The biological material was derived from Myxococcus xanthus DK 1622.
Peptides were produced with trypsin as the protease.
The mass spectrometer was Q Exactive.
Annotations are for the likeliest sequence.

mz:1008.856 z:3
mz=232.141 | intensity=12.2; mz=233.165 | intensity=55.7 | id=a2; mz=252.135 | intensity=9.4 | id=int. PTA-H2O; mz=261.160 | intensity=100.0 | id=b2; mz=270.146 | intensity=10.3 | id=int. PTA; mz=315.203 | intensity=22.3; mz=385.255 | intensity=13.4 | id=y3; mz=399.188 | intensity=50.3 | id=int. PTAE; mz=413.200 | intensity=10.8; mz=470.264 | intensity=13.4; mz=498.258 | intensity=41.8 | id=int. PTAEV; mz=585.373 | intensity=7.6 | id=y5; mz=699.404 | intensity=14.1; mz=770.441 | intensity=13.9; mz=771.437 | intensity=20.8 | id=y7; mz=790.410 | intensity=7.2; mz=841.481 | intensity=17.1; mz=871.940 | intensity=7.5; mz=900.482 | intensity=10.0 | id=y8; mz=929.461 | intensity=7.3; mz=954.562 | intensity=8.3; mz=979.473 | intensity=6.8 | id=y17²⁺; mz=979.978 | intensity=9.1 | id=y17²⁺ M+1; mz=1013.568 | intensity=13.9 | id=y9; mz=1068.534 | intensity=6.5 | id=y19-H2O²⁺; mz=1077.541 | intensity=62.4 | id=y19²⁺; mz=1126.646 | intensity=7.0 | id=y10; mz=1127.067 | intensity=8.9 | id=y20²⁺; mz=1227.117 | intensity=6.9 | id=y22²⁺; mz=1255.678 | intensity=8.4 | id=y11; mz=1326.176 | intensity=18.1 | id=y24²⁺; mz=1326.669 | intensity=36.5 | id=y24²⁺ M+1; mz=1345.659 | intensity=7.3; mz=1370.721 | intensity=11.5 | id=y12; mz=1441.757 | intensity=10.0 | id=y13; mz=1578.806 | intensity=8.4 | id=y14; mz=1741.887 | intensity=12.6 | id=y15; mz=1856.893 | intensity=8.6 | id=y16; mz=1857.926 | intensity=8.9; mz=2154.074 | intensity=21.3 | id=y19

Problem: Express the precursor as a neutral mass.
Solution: 3023.546 Da, obtained as 3 × (m/z − 1.00728).

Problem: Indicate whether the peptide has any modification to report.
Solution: Yes, the peptide has deamidation on N12.

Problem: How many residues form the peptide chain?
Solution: The peptide has 27 residues.

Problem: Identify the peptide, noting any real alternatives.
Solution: FLIPTAEVPVTN(deam)YHADEILEGESLPIR [very likely]

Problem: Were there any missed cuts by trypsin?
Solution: Zero missed sites.

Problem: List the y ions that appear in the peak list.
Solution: y3, y5, y7, y8, y9, y10, y11, y12, y13, y14, y15, y16, y17, y19, y20, y22 and y24.